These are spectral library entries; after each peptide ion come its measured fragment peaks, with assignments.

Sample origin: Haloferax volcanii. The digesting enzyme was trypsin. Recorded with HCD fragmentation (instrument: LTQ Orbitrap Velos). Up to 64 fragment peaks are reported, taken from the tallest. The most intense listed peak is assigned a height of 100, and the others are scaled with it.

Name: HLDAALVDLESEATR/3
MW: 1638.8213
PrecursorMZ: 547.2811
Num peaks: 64
102.055 11 imm(E)
110.071 32 imm(H)
112.087 3 imm(R-NH3)
138.066 2
158.093 10 y1-NH3
171.077 2
175.119 22 y1
178.135 2
185.164 3
187.104 2
189.087 4 int ES-CO
199.072 3 int ES-H2O
201.124 28 int LD-CO
215.102 9 int VD
215.138 5 int LE-CO
217.082 9 int ES
223.156 23 a2
229.118 8 int LD
241.130 5
243.135 2 int LE
251.151 35 b2
258.109 2 int DAA
258.156 20 y2-H2O
259.141 12 y2-NH3
273.634 3
276.167 5 y2
288.116 5
300.156 3 int LDA
312.169 4
328.115 5
328.187 3 int LVD
329.194 3 y3-H2O
330.180 5 y3-NH3
346.130 3
347.204 23 y3
348.166 11 b3-H2O
358.165 3
366.177 18 b3
371.193 5 int LDAA
395.169 4
399.147 3
409.220 4 a4
437.215 27 b4
458.235 4 y4-H2O
476.247 12 y4
480.257 20 a5
508.252 100 b5
545.269 8 y5-H2O
563.279 68 y5
576.317 3
593.341 19 a6
621.336 67 b6
656.315 2
674.310 18 y6-H2O
692.322 55 y6
720.402 6 b7
787.401 3 y7-H2O
805.408 25 y7
835.432 32 b8
898.869 3
902.419 8 y8-H2O
920.433 38 y8
948.522 2 b9
1019.511 4 y9
Assignment confidence: 0.99